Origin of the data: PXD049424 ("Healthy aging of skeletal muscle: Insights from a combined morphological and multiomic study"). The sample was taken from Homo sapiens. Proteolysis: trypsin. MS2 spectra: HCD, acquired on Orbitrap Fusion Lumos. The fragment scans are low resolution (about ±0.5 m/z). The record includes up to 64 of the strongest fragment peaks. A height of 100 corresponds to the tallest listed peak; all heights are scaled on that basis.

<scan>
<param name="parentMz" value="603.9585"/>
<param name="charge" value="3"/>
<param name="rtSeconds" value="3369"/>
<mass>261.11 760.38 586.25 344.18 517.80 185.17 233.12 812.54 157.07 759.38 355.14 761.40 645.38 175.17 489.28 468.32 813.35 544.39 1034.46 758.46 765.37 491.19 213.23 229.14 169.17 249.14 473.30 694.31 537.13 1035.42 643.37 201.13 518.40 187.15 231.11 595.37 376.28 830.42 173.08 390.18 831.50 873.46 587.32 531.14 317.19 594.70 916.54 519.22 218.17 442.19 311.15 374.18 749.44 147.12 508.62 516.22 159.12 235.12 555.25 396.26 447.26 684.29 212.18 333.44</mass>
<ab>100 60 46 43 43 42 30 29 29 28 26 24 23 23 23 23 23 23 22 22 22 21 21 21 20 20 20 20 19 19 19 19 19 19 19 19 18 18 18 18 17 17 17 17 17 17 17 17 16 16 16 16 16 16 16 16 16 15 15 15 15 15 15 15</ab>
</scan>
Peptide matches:
- EFMEVEEGTN(+0.98)VNIVAK: probable
Formula: C78H124N18O29S
Theoretical neutral mass: 1808.8502 Da
Intensity explained: 19%
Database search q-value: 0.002
Stretches of unproven order: E1-E4, V5-E6, G8-T9, N12-I13
Interpreted peaks: 147.12 = y1, 201.13 = y2-NH3, 218.17 = y2, 249.14 = a2, 317.19 = y3, 390.18 = b3-H2O, 517.80 = b9-H2O^2+, 537.13 = b4, 544.39 = y5, 643.37 = y6, 758.46 = y7, 765.37 = b6, 916.54 = y9